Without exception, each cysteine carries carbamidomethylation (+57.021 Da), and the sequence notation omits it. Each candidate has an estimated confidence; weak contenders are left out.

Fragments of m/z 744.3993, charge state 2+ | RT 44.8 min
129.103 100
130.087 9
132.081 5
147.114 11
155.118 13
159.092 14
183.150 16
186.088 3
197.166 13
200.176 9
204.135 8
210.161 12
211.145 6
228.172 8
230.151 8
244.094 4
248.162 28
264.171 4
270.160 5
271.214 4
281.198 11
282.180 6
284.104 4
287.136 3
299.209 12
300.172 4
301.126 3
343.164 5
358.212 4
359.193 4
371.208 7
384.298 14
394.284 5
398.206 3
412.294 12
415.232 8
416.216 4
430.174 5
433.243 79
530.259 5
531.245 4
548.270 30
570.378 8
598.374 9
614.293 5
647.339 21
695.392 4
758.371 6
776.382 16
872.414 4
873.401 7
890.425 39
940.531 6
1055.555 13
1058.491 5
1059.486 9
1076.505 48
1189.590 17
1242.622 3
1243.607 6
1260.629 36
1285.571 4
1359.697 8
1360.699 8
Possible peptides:
#1 KVALWNEVDGQTK (prob. 99%)
Modified residues: none; Monoisotopic mass: 1486.7780 Da; Precursor mass error: +4.1 ppm; Explained intensity: 90%; Bond coverage: 11 of 12; Protein: WD repeat-containing protein 44 (WDR44, Q5JSH3); Species: Homo sapiens; Measured neutral mass: 1486.784 Da
Peak identities:
129.103  y1-H2O
130.087  y1-NH3
147.114  y1
159.092  immonium W
186.088  GQ internal
200.176  a2
210.161  b2-H2O
211.145  b2-NH3
228.172  b2
230.151  y2-H2O
244.094  NE internal
248.162  y2
271.214  a3
281.198  b3-H2O
282.180  b3-NH3
287.136  GQT internal
299.209  b3
300.172  LW internal
343.164  NEV internal
358.212  y3-H2O
359.193  y3-NH3
371.208  ALW internal
384.298  a4
394.284  b4-H2O
412.294  b4
415.232  y4-H2O
416.216  y4-NH3
430.174  WNE internal
433.243  y4
530.259  y5-H2O
531.245  y5-NH3
548.270  y5
570.378  a5
598.374  b5
647.339  y6
695.392  b6-NH3
758.371  y7-H2O
776.382  y7
872.414  y8-H2O
873.401  y8-NH3
890.425  y8
940.531  b8
1055.555  b9
1058.491  y9-H2O
1059.486  y9-NH3
1076.505  y9
1189.590  y10
1242.622  y11-H2O
1243.607  y11-NH3
1260.629  y11
1359.697  y12
1360.699  y12+i

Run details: Material from Homo sapiens was analysed. Digestion was done with trypsin. Spectra were acquired by HCD fragmentation.